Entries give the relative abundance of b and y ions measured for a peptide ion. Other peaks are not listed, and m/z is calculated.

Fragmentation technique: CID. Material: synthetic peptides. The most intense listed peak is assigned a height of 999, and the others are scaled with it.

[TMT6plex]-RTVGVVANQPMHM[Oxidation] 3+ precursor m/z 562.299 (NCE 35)
MZ 303.11 INT 77 y2
MZ 371.74 INT 26 b5²⁺
MZ 386.27 INT 51 b1
MZ 421.28 INT 77 b6²⁺
MZ 456.80 INT 102 b7²⁺
MZ 513.82 INT 128 b8²⁺
MZ 521.74 INT 51 y9²⁺
MZ 531.21 INT 282 y4
MZ 550.25 INT 51 y10²⁺
MZ 577.85 INT 384 b9²⁺
MZ 626.37 INT 154 b10²⁺
MZ 691.89 INT 999 b11²⁺
MZ 742.48 INT 26 b5
MZ 760.42 INT 179 b12²⁺

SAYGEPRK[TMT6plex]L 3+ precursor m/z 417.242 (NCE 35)
MZ 159.08 INT 194 b2
MZ 322.14 INT 55 b3
MZ 371.76 INT 166 y4²⁺
MZ 464.79 INT 278 y6²⁺
MZ 508.20 INT 28 b5
MZ 546.32 INT 999 y7²⁺

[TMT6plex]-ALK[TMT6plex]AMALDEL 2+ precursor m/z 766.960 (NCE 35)
MZ 301.21 INT 20 b1
MZ 414.29 INT 10 b2
MZ 487.32 INT 130 b5²⁺
MZ 522.84 INT 210 b6²⁺
MZ 579.38 INT 160 b7²⁺
MZ 636.89 INT 999 b8²⁺
MZ 701.41 INT 529 b9²⁺
MZ 842.59 INT 20 b4
MZ 973.63 INT 30 b5
MZ 1044.66 INT 20 b6
MZ 1119.63 INT 20 y8
MZ 1232.71 INT 20 y9

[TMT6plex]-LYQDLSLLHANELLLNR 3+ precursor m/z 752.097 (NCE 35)
MZ 289.16 INT 60 y2
MZ 343.25 INT 120 b1
MZ 402.25 INT 130 y3
MZ 506.32 INT 110 b2
MZ 515.33 INT 210 y4
MZ 540.30 INT 539 y9²⁺
MZ 596.84 INT 190 y10²⁺
MZ 628.41 INT 260 y5
MZ 634.38 INT 170 b3
MZ 653.39 INT 110 y11²⁺
MZ 656.88 INT 789 b9²⁺
MZ 692.40 INT 330 b10²⁺
MZ 696.90 INT 70 y12²⁺
MZ 749.40 INT 20 b4
MZ 757.46 INT 110 y6
MZ 810.96 INT 20 y14²⁺
MZ 813.94 INT 410 b12²⁺
MZ 862.49 INT 160 b5
MZ 870.48 INT 260 b13²⁺
MZ 871.50 INT 889 y7
MZ 874.99 INT 20 y15²⁺
MZ 927.02 INT 160 b14²⁺
MZ 942.54 INT 999 y8
MZ 949.52 INT 260 b6
MZ 956.52 INT 70 y16²⁺
MZ 983.56 INT 130 b15²⁺
MZ 1040.59 INT 130 b16²⁺
MZ 1062.60 INT 430 b7
MZ 1079.60 INT 679 y9
MZ 1175.69 INT 689 b8
MZ 1192.68 INT 110 y10
MZ 1305.76 INT 20 y11
MZ 1392.80 INT 20 y12

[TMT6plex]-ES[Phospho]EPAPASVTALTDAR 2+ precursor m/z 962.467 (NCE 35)
MZ 359.21 INT 160 b1
MZ 361.18 INT 20 y3
MZ 462.23 INT 40 y4
MZ 526.21 INT 60 b2
MZ 575.31 INT 90 y5
MZ 646.35 INT 60 y6
MZ 655.25 INT 120 b3
MZ 699.86 INT 10 y14²⁺
MZ 747.40 INT 130 y7
MZ 752.31 INT 10 b4
MZ 823.34 INT 220 b5
MZ 846.47 INT 70 y8
MZ 920.40 INT 50 b6
MZ 933.50 INT 190 y9
MZ 991.43 INT 70 b7
MZ 1004.54 INT 20 y10
MZ 1078.47 INT 20 b8
MZ 1101.59 INT 360 y11
MZ 1172.63 INT 50 y12
MZ 1177.53 INT 20 b9
MZ 1269.68 INT 999 y13
MZ 1349.62 INT 20 b11
MZ 1398.72 INT 280 y14
MZ 1462.70 INT 40 b12
MZ 1563.75 INT 20 b13
MZ 1565.72 INT 30 y15
MZ 1678.78 INT 180 b14
MZ 1749.81 INT 30 b15

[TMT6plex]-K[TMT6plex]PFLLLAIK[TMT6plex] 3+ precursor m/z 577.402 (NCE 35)
MZ 188.64 INT 10 y1²⁺
MZ 245.18 INT 10 y2²⁺
MZ 280.70 INT 80 y3²⁺
MZ 294.22 INT 60 b1²⁺
MZ 376.28 INT 849 y1
MZ 416.28 INT 140 b3²⁺
MZ 450.33 INT 30 y6²⁺
MZ 472.82 INT 679 b4²⁺
MZ 489.36 INT 669 y2
MZ 529.36 INT 999 b5²⁺
MZ 560.40 INT 919 y3
MZ 572.39 INT 10 y8²⁺
MZ 585.90 INT 490 b6²⁺
MZ 587.43 INT 140 b1
MZ 621.42 INT 809 b7²⁺
MZ 673.48 INT 370 y4
MZ 677.96 INT 160 b8²⁺
MZ 684.48 INT 10 b2
MZ 786.57 INT 480 y5
MZ 831.55 INT 10 b3
MZ 899.65 INT 30 y6
MZ 944.63 INT 40 b4
MZ 1057.72 INT 30 b5
MZ 1143.77 INT 40 y8

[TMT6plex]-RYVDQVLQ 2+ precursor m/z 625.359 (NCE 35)
MZ 260.16 INT 100 y2
MZ 359.23 INT 20 y3
MZ 382.22 INT 400 b4²⁺
MZ 386.27 INT 20 b1
MZ 446.25 INT 240 b5²⁺
MZ 487.29 INT 110 y4
MZ 495.78 INT 539 b6²⁺
MZ 549.33 INT 20 b2
MZ 552.32 INT 999 b7²⁺
MZ 602.31 INT 70 y5
MZ 648.40 INT 30 b3
MZ 763.43 INT 500 b4
MZ 891.49 INT 70 b5
MZ 990.56 INT 180 b6
MZ 1103.64 INT 200 b7

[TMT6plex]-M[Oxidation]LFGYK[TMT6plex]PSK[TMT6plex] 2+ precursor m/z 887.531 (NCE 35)
MZ 376.28 INT 180 y1
MZ 377.21 INT 110 b1
MZ 459.31 INT 50 y4²⁺
MZ 463.31 INT 50 y2
MZ 490.29 INT 110 b2
MZ 540.84 INT 30 y5²⁺
MZ 560.36 INT 999 y3
MZ 569.36 INT 130 y6²⁺
MZ 607.85 INT 100 b6²⁺
MZ 637.36 INT 190 b3
MZ 642.89 INT 100 y7²⁺
MZ 694.38 INT 50 b4
MZ 699.90 INT 130 b8²⁺
MZ 857.44 INT 250 b5
MZ 917.62 INT 290 y4
MZ 1080.68 INT 100 y5
MZ 1137.70 INT 480 y6
MZ 1214.70 INT 500 b6
MZ 1284.77 INT 350 y7
MZ 1397.86 INT 170 y8
MZ 1398.79 INT 180 b8

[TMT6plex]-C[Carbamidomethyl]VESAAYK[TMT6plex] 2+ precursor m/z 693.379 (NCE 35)
MZ 376.28 INT 549 y1
MZ 384.73 INT 10 y5²⁺
MZ 390.20 INT 709 b1
MZ 449.25 INT 30 y6²⁺
MZ 489.27 INT 400 b2
MZ 498.78 INT 30 y7²⁺
MZ 539.34 INT 589 y2
MZ 610.38 INT 589 y3
MZ 618.31 INT 949 b3
MZ 681.41 INT 350 y4
MZ 705.34 INT 270 b4
MZ 768.45 INT 999 y5
MZ 776.38 INT 460 b5
MZ 847.42 INT 629 b6
MZ 897.49 INT 809 y6
MZ 996.56 INT 669 y7
MZ 1010.48 INT 350 b7

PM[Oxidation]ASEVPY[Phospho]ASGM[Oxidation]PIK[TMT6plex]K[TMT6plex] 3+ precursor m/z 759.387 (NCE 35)
MZ 245.10 INT 30 b2
MZ 316.13 INT 40 b3
MZ 376.28 INT 50 y1
MZ 403.16 INT 20 b4
MZ 472.34 INT 90 y4²⁺
MZ 532.21 INT 70 b5
MZ 545.86 INT 20 y5²⁺
MZ 574.37 INT 20 y6²⁺
MZ 617.88 INT 30 y7²⁺
MZ 631.28 INT 160 b6
MZ 653.40 INT 30 y8²⁺
MZ 728.33 INT 150 b7
MZ 733.53 INT 360 y2
MZ 774.92 INT 170 y9²⁺
MZ 823.44 INT 999 y10²⁺
MZ 872.98 INT 300 y11²⁺
MZ 937.50 INT 40 y12²⁺
MZ 943.67 INT 30 y4
MZ 981.01 INT 70 y13²⁺
MZ 1016.53 INT 150 y14²⁺
MZ 1333.48 INT 10 b12

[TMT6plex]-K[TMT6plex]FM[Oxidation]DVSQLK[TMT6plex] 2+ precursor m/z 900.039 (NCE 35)
MZ 376.28 INT 250 y1
MZ 587.43 INT 250 b1
MZ 803.52 INT 999 y5
MZ 996.56 INT 500 b4